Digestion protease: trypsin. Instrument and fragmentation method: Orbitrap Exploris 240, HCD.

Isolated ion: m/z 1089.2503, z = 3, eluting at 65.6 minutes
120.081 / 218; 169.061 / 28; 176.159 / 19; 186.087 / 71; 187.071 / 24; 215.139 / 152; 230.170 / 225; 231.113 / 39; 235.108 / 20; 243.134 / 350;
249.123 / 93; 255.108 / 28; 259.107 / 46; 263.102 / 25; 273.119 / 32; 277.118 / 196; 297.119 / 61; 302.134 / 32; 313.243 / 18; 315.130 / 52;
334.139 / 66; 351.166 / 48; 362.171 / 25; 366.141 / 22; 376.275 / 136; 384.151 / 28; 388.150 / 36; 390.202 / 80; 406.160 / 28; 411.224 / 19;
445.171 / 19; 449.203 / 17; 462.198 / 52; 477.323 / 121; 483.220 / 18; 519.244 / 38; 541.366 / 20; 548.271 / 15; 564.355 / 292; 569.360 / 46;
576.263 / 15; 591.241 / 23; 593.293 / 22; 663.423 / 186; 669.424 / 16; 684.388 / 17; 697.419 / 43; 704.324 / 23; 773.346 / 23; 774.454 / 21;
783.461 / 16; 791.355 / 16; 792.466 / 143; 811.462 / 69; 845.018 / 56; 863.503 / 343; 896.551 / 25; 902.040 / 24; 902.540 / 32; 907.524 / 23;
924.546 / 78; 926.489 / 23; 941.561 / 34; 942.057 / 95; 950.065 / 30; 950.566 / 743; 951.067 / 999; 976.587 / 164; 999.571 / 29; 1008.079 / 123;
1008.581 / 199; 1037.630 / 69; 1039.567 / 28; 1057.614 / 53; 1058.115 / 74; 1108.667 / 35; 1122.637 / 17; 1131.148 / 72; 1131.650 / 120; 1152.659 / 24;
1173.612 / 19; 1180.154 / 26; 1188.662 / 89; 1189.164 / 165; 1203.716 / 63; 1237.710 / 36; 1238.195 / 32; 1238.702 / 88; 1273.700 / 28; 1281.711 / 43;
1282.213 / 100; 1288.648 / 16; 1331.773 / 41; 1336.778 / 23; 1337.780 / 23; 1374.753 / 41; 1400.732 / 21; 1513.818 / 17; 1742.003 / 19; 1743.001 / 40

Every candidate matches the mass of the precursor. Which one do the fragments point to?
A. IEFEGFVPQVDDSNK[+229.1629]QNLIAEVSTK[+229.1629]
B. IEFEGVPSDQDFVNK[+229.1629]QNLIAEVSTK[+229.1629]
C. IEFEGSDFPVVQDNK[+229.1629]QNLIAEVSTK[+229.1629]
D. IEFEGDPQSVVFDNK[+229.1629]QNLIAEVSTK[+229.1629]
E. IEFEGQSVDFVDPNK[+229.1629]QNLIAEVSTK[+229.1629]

Option: E; peptide: IEFEGQSVDFVDPNK[+229.1629]QNLIAEVSTK[+229.1629]. b and y ions matched: 15 for A, 15 for B, 16 for C, 15 for D and 24 for E.

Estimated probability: 99%
Fragment ions: 376.275 is y1; 477.323 is y2; 564.355 is y3; 663.423 is y4; 792.466 is y5; 863.503 is y6; 976.587 is y7; 1203.716 is y9; 1331.773 is y10; 845.018 is y11++; 902.040 is y12++; 950.566 is y13++; 1008.079 is y14++; 1057.614 is y15++; 1131.148 is y16++; 1188.662 is y17++; 1238.195 is y18++; 1281.711 is y19++; 243.134 is b2; 390.202 is b3; 519.244 is b4; 576.263 is b5; 704.324 is b6; 791.355 is b7; 774.454 is y5-H2O; 941.561 is y13-H2O++; 942.057 is y13-NH3++; 999.571 is y14-NH3++; 1122.637 is y16-NH3++; 1180.154 is y17-NH3++; 773.346 is b7-H2O; 215.139 is a2; 548.271 is a5; 169.061 is internal EG-H2O; 186.087 is internal GQ; 187.071 is internal EG; 235.108 is internal DF-CO; 249.123 is internal EF-CO; 255.108 is internal GQS-H2O; 259.107 is internal EF-H2O; 263.102 is internal DF; 273.119 is internal GQS; 277.118 is internal EF; 297.119 is internal EGQ-H2O; 302.134 is internal SVD; 315.130 is internal EGQ; 334.139 is internal FEG; 362.171 is internal VDF; 388.150 is internal EFE-H2O; 406.160 is internal EFE; 449.203 is internal SVDF; 462.198 is internal FEGQ; 569.360 is internal PNK[+229.1629]; 684.388 is internal DPNK[+229.1629]; 697.419 is internal PNK[+229.1629]Q; 811.462 is internal PNK[+229.1629]QN; 924.546 is internal PNK[+229.1629]QNL; 120.081 is imm. F; 230.170 is whole tag; 902.540 is y12++ M+1; 951.067 is y13++ M+1; 1008.581 is y14++ M+1; 1058.115 is y15++ M+1; 1131.650 is y16++ M+1; 1189.164 is y17++ M+1; 1238.702 is y18++ M+1; 1282.213 is y19++ M+1